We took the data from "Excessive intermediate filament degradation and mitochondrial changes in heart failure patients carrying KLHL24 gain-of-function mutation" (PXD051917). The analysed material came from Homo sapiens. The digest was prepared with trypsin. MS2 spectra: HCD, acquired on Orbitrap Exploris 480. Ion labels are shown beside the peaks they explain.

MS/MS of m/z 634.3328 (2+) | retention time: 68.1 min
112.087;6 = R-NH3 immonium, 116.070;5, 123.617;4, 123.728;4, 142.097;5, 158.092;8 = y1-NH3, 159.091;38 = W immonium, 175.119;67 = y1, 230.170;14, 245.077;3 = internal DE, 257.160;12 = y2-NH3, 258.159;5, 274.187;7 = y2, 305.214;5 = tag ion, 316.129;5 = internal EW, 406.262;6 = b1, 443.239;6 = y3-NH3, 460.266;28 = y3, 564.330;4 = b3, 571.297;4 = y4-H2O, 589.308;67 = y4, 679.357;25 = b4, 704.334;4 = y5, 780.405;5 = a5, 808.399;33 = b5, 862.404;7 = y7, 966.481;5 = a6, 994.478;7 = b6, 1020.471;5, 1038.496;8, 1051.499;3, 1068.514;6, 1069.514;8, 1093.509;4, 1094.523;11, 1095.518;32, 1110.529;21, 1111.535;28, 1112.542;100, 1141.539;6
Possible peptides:
* [TMTpro]-TGTDEWVR, secure
Mods: a TMTpro tag on the N-terminus | Formula: C49[13C]7H87N13[15N]2O18 | Theoretical neutral mass: 1266.6529 Da | Share of listed intensity explained: 57% | Backbone bonds with an ion: 6 of 7 | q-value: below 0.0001 | Protein match: Titin (TTN, Q8WZ42) | Taxon: Homo sapiens